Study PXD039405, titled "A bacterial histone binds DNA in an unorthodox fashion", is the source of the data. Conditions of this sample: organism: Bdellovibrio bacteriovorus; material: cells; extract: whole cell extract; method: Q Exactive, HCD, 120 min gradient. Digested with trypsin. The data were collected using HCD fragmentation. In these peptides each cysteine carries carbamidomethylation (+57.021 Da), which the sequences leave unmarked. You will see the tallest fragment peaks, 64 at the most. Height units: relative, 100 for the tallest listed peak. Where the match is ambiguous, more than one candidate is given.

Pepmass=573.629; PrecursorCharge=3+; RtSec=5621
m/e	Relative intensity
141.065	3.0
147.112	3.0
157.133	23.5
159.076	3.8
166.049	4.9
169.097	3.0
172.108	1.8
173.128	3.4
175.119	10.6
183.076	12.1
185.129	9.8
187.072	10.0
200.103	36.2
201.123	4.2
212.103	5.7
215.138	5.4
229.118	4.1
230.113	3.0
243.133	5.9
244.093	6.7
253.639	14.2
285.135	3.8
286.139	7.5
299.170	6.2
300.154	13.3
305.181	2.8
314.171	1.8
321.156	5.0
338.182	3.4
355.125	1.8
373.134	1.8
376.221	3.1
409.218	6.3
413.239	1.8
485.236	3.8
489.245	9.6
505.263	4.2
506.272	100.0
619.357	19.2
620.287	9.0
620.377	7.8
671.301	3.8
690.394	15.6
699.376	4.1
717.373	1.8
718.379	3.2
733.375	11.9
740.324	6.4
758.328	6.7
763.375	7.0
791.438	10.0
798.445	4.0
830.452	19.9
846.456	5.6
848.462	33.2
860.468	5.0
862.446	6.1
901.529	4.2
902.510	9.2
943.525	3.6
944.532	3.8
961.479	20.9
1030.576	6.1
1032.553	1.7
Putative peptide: AQVGEGESIGTAIPAYR - 0.99
PTMs: none; Molecular formula: C74H119N21O26; Calculated mass: 1717.8635 Da; Intensity explained: 73%; Bonds covered: 13 of 16
Ions assigned:
m/z 141.065: int GT-H2O
m/z 157.133: int AI-CO
m/z 159.076: int GT
m/z 169.097: int PA
m/z 172.108: a2+
m/z 173.128: int SI-CO
m/z 175.119: y1+
m/z 183.076: b2-NH3+
m/z 185.129: int AI
m/z 187.072: int GE
m/z 200.103: b2+
m/z 201.123: int SI
m/z 212.103: int GTA-H2O
m/z 230.113: int GTA
m/z 244.093: int GEG
m/z 253.639: y4++
m/z 286.139: int VGE
m/z 299.170: b3+
m/z 321.156: y2-NH3+
m/z 338.182: y2+
m/z 373.134: int GEGE
m/z 409.218: y3+
m/z 485.236: b5+
m/z 489.245: y4-NH3+
m/z 506.272: y4+
m/z 619.357: y5+
m/z 671.301: b7+
m/z 690.394: y6+
m/z 740.324: b8-H2O+
m/z 758.328: b8+
m/z 791.438: y7+
m/z 830.452: y8-H2O+
m/z 848.462: y8+
m/z 943.525: y9-H2O+
m/z 944.532: y9-H2O+ M+1
m/z 1030.576: y10-H2O+